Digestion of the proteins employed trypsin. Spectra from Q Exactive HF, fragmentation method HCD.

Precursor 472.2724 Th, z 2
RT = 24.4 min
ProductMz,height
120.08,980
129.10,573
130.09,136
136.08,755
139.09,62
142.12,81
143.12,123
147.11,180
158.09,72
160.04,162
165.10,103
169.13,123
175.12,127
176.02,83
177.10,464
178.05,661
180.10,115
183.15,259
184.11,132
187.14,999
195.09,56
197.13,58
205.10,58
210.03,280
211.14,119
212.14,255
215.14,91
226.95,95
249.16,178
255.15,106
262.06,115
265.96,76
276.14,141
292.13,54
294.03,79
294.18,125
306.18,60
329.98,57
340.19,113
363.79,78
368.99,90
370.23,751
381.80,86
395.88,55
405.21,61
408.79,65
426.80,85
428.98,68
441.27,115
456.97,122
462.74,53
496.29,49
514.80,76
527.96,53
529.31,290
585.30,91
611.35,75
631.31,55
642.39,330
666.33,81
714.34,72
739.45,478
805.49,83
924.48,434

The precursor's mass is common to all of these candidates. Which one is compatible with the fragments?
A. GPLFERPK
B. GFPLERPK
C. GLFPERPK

Answer: B

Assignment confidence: fairly high, 95%
What each peak is: 120.08 immonium F, 129.10 y1-H2O, 130.09 y1-NH3, 147.11 y1, 177.10 a2, 205.10 b2, 340.19 int. PLE, 370.23 y6^2, 496.29 int. PLER, 529.31 y4, 642.39 y5, 739.45 y6